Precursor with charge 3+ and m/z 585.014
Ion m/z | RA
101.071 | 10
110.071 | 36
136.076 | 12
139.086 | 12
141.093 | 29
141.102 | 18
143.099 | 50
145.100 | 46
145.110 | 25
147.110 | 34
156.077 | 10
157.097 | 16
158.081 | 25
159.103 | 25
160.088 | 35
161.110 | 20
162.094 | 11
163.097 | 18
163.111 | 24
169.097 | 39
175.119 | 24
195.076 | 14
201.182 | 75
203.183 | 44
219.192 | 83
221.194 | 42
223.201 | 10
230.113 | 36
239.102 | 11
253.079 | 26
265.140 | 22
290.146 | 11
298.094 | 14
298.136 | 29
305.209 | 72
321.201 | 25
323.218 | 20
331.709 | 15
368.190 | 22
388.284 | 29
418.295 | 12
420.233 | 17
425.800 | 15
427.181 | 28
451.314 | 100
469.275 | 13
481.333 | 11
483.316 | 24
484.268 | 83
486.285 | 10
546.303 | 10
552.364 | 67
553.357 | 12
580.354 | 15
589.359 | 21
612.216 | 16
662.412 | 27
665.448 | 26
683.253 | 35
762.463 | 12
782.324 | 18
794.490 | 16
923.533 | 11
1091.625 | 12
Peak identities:
y(1) 451.314
y(2) 552.364
y(3) 665.448
y(4) 794.490
y(5) 923.533
y(7) 1091.625
y(8)²⁺ 762.463
b(2) 230.113
b(3) 662.412
b(3)²⁺ 331.709
Q immonium 101.071
cleaved tag 305.209
Match: TQK[+304.2054]PAEELTK[+304.2054] (99%)
PTMs: an iTRAQ 8-plex tag on K3 and an iTRAQ 8-plex tag on K10; Bonds covered: 7 of 9; Observed mass: 1752.020 Da; Stretches of unproven order: T1-Q2, P4-A5

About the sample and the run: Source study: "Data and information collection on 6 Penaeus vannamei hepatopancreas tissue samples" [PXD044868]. The sample originates from Penaeus vannamei. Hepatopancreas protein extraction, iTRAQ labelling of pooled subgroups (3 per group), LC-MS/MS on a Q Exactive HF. Sample conditions: material: hepatopancreas; treatment: white spot syndrome virus infection; time: 12 h post infection. The digest was prepared with trypsin. Spectra from Q Exactive HF.